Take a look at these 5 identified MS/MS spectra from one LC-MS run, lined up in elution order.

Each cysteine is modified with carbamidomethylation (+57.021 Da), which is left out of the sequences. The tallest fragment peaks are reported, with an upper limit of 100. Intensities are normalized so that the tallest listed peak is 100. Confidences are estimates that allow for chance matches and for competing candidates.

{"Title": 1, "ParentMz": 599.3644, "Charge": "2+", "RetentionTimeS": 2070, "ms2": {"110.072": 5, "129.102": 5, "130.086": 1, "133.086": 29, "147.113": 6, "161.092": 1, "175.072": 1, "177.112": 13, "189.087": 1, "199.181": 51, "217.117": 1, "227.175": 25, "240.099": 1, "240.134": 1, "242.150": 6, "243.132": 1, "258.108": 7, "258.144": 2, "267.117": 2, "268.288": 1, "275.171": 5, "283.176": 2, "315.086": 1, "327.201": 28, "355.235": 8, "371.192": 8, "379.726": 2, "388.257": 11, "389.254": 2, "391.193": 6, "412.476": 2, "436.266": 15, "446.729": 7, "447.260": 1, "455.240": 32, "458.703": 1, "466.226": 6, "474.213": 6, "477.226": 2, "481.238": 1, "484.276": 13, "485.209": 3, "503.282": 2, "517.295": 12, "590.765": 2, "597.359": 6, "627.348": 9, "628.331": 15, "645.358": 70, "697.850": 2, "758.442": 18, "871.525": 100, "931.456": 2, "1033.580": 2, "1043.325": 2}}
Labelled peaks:
147.113 y1+ +K
275.171 y2+ +Q
388.257 y3+ +L
517.295 y4+ +E
645.358 y5+ +Q
758.442 y6+ +I
379.726 y6++
871.525 y7+ +I
436.266 y7++
129.102 y1-H2O+
130.086 y1-NH3+
258.144 y2-NH3+
627.348 y5-H2O+
628.331 y5-NH3+
199.181 int. II-CO
227.175 int. II
240.099 int. QE-H2O
242.150 int. IQ
243.132 int. EL
258.108 int. QE
355.235 int. IIQ
371.192 int. IQE
484.276 int. IIQE
Likeliest peptide: (ac)-KRIIQELQK [high]
Chemical formula: C53H96N16O15; Bond coverage: 7 of 8; Neutral mass: 1196.714 Da

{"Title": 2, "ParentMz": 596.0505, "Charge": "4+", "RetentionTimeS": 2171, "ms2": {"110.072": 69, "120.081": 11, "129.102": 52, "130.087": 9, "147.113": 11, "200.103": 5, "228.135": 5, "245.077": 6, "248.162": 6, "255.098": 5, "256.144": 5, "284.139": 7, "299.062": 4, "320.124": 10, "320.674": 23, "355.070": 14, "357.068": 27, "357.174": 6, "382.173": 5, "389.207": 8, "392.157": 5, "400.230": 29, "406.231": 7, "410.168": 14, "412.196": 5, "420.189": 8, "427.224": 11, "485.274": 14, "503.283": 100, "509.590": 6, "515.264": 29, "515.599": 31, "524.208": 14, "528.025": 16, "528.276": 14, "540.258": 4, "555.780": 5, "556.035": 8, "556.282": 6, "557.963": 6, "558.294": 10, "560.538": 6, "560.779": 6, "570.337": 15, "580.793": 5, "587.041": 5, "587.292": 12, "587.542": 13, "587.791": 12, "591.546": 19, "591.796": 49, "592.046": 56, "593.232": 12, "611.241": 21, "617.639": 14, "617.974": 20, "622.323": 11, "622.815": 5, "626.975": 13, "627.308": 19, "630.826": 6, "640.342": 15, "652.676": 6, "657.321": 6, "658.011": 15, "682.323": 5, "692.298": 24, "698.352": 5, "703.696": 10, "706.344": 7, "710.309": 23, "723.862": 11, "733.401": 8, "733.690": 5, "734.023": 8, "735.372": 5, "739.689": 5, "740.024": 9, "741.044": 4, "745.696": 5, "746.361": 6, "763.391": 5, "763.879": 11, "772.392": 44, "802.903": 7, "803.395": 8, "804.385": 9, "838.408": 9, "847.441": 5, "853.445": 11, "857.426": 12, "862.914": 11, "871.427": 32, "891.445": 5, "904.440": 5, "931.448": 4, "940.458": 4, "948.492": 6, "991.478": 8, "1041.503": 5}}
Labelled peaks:
147.113 y1+ +K
248.162 y2+ +T
406.231 y4+ +GT
503.283 y5+ +P
640.342 y6+ +H
320.674 y6++
389.207 y7++ +H
891.445 y8+ +N
630.826 y11++ +QQL
723.862 y12++ +W
772.392 y13++ +P
515.264 y13+++
557.963 y14+++ +K
658.011 y17+++ +NSV
703.696 y18+++ +H
528.025 y18++++
410.168 b3+ +(ac)-TEH
524.208 b4+ +N
611.241 b5+ +S
710.309 b6+ +V
838.408 b7+ +K
802.903 b13++
871.427 b14++ +H
626.975 b15+++ +H
745.696 b19+++
129.102 y1-H2O+
130.087 y1-NH3+
485.274 y5-H2O+
763.391 y13-H2O++
763.879 y13-NH3++
255.098 b2-H2O+
392.157 b3-H2O+
593.232 b5-H2O+
692.298 b6-H2O+
862.914 b14-NH3++
931.448 b15-NH3++
382.173 a3+
591.546 precursor-H2O++++
591.796 precursor-NH3++++
228.135 int. LN
256.144 int. PW-CO
284.139 int. PW
357.174 int. PGTT
412.196 int. PWQ
540.258 int. PWQQ
110.072 imm. H
515.599 y13+++ iso1
528.276 y18++++ iso1
558.294 y14+++ iso1
592.046 precursor-NH3++++ iso1
627.308 b15+++ iso1
Likeliest peptide: (ac)-TEHNSVKPWQQLNHHPGTTK [very high]
Chemical formula: C104H157N33O32; Bond coverage: 15 of 19; Neutral mass: 2380.173 Da

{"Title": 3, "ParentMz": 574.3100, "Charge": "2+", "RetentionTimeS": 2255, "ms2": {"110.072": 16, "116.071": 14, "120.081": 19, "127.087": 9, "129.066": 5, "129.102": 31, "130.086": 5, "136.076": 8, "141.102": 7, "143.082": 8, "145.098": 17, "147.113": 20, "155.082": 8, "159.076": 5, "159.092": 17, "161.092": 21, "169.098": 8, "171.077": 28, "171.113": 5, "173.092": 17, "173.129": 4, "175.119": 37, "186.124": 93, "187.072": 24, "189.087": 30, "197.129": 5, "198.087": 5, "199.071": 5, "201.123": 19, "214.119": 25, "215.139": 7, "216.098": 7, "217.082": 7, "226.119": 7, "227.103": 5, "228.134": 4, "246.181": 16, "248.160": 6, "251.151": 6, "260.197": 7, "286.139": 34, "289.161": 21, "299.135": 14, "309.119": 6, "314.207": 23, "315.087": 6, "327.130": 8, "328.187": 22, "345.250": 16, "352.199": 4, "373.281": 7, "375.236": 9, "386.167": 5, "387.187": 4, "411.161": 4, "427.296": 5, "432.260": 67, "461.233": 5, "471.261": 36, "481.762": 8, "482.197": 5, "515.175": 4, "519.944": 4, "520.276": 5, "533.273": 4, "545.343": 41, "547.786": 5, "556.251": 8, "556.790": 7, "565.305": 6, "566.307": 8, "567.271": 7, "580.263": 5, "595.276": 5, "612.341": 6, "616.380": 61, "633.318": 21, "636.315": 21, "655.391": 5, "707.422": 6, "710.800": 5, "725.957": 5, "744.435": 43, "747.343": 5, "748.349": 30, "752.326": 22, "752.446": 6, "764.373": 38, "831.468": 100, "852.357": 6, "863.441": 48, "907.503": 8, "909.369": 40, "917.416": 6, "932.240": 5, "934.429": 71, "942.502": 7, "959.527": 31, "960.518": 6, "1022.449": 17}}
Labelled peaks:
175.119 y1+ +R
375.236 y3+ +SL
432.260 y4+ +G
545.343 y5+ +L
616.380 y6+ +A
744.435 y7+ +Q
831.468 y8+ +S
959.527 y9+ +Q
189.087 b2+ +ST
942.502 y9-NH3+
471.261 y9-H2O++
171.077 b2-H2O+
299.135 b3-H2O+
386.167 b4-H2O+
161.092 a2+
565.305 precursor-H2O++
Likeliest peptide: STQSQALGSLR [very high]
Chemical formula: C46H82N16O18; Bond coverage: 8 of 10; Neutral mass: 1146.605 Da

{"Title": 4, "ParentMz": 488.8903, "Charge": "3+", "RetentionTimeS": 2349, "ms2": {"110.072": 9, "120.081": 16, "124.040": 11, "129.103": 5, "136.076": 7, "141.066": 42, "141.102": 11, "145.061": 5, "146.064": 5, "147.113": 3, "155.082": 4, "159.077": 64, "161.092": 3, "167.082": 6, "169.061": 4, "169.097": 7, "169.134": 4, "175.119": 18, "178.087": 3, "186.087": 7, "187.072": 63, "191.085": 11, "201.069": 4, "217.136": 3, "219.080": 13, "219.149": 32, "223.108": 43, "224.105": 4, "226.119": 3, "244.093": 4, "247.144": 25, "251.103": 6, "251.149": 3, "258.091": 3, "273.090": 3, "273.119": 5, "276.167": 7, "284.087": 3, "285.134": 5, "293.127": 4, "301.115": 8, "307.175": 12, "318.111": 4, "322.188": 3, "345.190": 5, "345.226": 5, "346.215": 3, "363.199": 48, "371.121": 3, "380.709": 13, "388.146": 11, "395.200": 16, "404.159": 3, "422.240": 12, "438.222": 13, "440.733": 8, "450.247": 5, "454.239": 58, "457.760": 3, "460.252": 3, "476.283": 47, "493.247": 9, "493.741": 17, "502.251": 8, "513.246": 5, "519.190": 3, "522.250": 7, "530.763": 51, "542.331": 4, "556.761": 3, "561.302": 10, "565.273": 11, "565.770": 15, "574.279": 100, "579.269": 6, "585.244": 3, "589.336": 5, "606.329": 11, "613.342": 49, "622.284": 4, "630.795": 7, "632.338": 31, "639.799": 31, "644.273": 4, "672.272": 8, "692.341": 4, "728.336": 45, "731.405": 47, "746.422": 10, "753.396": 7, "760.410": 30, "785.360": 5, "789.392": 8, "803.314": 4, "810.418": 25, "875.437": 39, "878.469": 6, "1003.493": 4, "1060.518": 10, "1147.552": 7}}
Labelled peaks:
175.119 y1+ +R
276.167 y2+ +T
363.199 y3+ +S
476.283 y4+ +L
613.342 y5+ +H
307.175 y5++
760.410 y6+ +F
380.709 y6++
875.437 y7+ +D
438.222 y7++
1003.493 y8+ +Q
502.251 y8++
1060.518 y9+ +G
530.763 y9++
1147.552 y10+ +S
574.279 y10++
639.799 y11++ +M
187.072 b2+ +GE
318.111 b3+ +M
345.190 y3-H2O+
493.247 y8-H2O++
493.741 y8-NH3++
522.250 y9-NH3++
565.273 y10-H2O++
565.770 y10-NH3++
630.795 y11-H2O++
169.061 b2-H2O+
159.077 a2+
145.061 int. SG
186.087 int. GQ
191.085 int. MS-CO
201.069 int. MS-H2O
219.080 int. MS
244.093 int. QD
251.149 int. HL
273.119 int. SGQ
285.134 int. FH
301.115 int. GQD
388.146 int. SGQD
404.159 int. MSGQ
513.246 int. DFHL
110.072 imm. H
120.081 imm. F
Likeliest peptide: GEMSGQDFHLSTR [very high]
Chemical formula: C60H93N19O22S; Bond coverage: 11 of 12; Neutral mass: 1463.649 Da

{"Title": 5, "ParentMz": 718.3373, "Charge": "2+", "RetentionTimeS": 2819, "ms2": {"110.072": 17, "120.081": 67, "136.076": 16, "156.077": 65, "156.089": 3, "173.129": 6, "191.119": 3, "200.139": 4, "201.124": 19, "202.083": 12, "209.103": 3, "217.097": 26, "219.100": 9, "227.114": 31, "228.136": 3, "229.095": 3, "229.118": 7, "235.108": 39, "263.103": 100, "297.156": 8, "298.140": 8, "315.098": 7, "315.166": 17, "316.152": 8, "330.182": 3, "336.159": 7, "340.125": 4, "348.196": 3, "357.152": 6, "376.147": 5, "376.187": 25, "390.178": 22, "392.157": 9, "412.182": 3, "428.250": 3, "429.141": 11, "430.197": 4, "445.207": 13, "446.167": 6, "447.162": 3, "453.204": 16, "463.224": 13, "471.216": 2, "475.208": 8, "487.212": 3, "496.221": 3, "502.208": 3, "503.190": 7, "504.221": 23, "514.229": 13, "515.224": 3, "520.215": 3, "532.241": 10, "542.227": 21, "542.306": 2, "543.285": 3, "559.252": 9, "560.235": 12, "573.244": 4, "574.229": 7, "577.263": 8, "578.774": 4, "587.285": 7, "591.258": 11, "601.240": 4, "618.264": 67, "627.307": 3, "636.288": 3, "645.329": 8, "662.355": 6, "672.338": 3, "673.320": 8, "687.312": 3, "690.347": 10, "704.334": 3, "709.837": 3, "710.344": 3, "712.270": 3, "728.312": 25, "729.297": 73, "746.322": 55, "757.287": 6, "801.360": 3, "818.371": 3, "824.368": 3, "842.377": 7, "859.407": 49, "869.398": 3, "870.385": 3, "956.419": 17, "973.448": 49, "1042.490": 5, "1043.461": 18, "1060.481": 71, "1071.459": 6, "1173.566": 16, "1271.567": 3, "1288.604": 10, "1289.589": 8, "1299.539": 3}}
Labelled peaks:
156.077 y1+ +H
227.114 y2+ +A
390.178 y3+ +Y
504.221 y4+ +N
618.264 y5+ +N
746.322 y6+ +Q
859.407 y7+ +L
973.448 y8+ +N
1060.481 y9+ +S
1173.566 y10+ +L
587.285 y10++
1288.604 y11+ +D
263.103 b2+ +FD
376.187 b3+ +L
463.224 b4+ +S
577.263 b5+ +N
690.347 b6+ +L
209.103 y2-H2O+
601.240 y5-NH3+
729.297 y6-NH3+
842.377 y7-NH3+
956.419 y8-NH3+
1043.461 y9-NH3+
578.774 y10-NH3++
1271.567 y11-NH3+
636.288 y11-NH3++
445.207 b4-H2O+
559.252 b5-H2O+
560.235 b5-NH3+
672.338 b6-H2O+
673.320 b6-NH3+
235.108 a2+
348.196 a3+
662.355 a6+
173.129 int. LS-CO
200.139 int. NL-CO
201.124 int. LS
202.083 int. SN
228.136 int. NL
229.095 int. NN
229.118 int. DL
297.156 int. LSN-H2O
298.140 int. DLS-H2O
315.166 int. LSN
316.152 int. DLS
357.152 int. QNN
392.157 int. NNY
428.250 int. LSNL
430.197 int. DLSN
520.215 int. QNNY
110.072 imm. H
120.081 imm. F
136.076 imm. Y
Likeliest peptide: FDLSNLQNNYAH [very high]
Chemical formula: C63H90N18O21; Bond coverage: 11 of 11; Neutral mass: 1434.660 Da

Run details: Organism: Homo sapiens. The data were collected using HCD fragmentation.